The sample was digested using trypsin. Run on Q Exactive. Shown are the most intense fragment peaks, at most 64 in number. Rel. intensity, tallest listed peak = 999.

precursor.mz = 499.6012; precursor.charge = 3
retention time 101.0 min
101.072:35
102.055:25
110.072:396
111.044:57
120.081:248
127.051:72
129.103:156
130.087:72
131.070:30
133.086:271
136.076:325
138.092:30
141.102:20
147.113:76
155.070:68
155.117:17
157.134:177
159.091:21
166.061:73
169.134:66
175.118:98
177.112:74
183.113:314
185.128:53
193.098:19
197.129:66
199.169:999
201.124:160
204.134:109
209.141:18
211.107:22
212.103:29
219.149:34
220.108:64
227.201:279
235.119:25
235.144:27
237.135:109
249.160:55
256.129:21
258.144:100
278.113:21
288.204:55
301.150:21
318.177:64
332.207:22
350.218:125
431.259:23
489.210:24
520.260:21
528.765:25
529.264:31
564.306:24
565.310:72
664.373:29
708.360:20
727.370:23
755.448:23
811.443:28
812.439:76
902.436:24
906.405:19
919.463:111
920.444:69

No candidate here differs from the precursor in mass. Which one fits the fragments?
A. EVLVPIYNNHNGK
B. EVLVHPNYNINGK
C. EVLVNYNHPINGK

B
Compare the matched b and y ions: 4 for A, 7 for B and 5 for C.

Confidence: 0.99
Fragment ions:
147.113,y1+ +K
204.134,y2+ +G
318.177,y3+ +N
431.259,y4+ +I
708.360,y6+ +YN
919.463,y8+ +PN
528.765,y9++ +H
129.103,y1-H2O+
130.087,y1-NH3+
301.150,y3-NH3+
902.436,y8-NH3+
211.107,b2-H2O+
102.055,a1+
201.124,a2+
350.218,int. LVH
489.210,int. PNYN
110.072,imm(H)
136.076,imm(Y)
529.264,y9++ 13C